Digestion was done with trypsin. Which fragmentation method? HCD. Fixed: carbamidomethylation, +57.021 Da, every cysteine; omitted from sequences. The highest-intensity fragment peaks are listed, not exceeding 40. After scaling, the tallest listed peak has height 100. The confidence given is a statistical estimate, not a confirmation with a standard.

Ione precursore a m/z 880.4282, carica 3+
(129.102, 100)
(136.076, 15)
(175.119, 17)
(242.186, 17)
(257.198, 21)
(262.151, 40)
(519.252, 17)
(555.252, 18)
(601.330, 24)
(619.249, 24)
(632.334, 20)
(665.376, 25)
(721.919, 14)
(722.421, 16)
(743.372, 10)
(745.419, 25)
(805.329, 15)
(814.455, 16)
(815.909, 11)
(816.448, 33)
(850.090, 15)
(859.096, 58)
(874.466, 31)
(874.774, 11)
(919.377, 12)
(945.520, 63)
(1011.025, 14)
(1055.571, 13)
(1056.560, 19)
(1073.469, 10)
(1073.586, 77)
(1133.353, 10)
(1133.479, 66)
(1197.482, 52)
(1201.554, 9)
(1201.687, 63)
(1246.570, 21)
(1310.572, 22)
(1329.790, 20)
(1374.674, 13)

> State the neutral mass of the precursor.
M = (m/z − 1.00728) × 3 = 2638.263 Da.

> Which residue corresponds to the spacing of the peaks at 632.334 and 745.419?
That is a gap of 113.085, so it matches leucine or isoleucine (L/I) (residue mass 113.084).

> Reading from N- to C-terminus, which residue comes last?
The residue is arginine (R).

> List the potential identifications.
M[+15.9949]RAEDGENYDIKKQAEILQESR
Match confidence: confident, 99%
Other candidates: none found

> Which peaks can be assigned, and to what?
136.076	immonium Y
175.119	y1
262.151	y2
519.252	y4
555.252	b5-64
601.330	y10^2
619.249	b5
632.334	y5
665.376	y11^2
721.919	y12^2
722.421	y12^2 iso1
745.419	y6
859.096	parent-64^3
874.466	y7
1011.025	y17^2

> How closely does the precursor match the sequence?
The deviation from the calculated m/z of 880.4292 is -1.1 ppm.